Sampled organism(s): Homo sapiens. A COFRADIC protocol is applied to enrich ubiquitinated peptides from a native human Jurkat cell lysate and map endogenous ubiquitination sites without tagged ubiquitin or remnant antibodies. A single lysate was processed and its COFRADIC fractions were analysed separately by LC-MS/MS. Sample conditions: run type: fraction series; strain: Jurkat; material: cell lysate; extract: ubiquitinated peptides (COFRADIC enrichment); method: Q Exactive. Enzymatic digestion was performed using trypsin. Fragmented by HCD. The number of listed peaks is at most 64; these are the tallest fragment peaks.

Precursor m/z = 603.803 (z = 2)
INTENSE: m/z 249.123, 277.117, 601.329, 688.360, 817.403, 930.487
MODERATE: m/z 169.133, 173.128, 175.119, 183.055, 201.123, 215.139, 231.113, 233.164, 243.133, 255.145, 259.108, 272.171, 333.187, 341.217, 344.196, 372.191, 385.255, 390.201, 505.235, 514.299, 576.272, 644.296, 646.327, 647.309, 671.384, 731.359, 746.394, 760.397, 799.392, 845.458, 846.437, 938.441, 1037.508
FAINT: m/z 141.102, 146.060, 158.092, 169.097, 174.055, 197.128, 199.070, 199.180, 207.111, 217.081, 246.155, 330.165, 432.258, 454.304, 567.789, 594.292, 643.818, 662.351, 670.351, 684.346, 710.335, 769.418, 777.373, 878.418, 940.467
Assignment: Q[Deamidated]FLESSELPR
Reliability: confident
Formula: C53H83N13O19
Explained intensity: 67%
Bonds covered: 8 of 9
From protein: Sorting nexin-2 (SNX2, O60749)
Residues: 260-269
Order not shown by the fragments: Q1-F2
Peaks accounted for: {"158.092": "y1-NH3", "175.119": "y1", "199.070": "int. ES-H2O", "215.139": "int. LE-CO", "217.081": "int. ES", "243.133": "int. LE", "249.123": "a2", "255.145": "y2-NH3", "259.108": "b2-H2O", "272.171": "y2", "277.117": "b2", "330.165": "int. LES", "372.191": "b3-H2O", "385.255": "y3", "390.201": "b3", "514.299": "y4", "601.329": "y5", "670.351": "y6-H2O", "688.360": "y6", "799.392": "y7-H2O", "817.403": "y7", "930.487": "y8"}